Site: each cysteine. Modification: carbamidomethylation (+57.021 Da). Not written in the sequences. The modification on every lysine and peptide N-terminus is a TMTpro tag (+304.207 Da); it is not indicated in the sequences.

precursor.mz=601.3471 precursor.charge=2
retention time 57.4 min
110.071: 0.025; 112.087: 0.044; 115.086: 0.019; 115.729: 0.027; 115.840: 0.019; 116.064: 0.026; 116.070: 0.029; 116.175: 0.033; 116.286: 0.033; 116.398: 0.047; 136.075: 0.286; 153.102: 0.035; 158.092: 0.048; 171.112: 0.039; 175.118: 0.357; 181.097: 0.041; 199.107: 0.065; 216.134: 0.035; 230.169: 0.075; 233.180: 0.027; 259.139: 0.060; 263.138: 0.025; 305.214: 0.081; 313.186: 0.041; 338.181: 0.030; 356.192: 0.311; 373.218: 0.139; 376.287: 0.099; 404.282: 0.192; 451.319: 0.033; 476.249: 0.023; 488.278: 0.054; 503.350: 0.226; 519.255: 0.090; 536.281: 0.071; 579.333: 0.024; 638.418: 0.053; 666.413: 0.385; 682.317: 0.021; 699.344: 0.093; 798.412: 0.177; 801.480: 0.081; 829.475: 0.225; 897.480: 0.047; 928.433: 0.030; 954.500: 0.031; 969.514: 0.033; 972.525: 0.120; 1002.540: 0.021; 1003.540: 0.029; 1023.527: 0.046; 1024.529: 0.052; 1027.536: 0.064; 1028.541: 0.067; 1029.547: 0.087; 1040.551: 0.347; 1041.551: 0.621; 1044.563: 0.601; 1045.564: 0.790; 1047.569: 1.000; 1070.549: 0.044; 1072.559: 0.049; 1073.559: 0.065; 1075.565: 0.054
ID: VVYYPTR [99%]
Molecular formula: C51[13C]7H89N11[15N]2O14
Calculated mass: 1200.6827 Da
Intensity explained: 38%
Bonds covered: 5 of 6
From protein: Collagen alpha-1(XIV) chain (COL14A1, Q05707)
Neutral mass: 1200.680 Da
Stretches of unproven order: P5-T6
Explained peaks: 175.118 is y1 +R, 373.218 is y3 +PT, 536.281 is y4 +Y, 699.344 is y5 +Y, 798.412 is y6 +V, 404.282 is b1 +V, 503.350 is b2 +V, 666.413 is b3 +Y, 829.475 is b4 +Y, 158.092 is y1-17, 259.139 is y2-17, 356.192 is y3-17, 519.255 is y4-17, 682.317 is y5-17, 376.287 is a1, 638.418 is a3, 801.480 is a4, 112.087 is R-17 immonium, 136.075 is Y immonium, 305.214 is cleaved tag

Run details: In terms of species, the sample is from Homo sapiens. Digestion: trypsin. Fragmentation was carried out by HCD, with Orbitrap Exploris 480 as the instrument.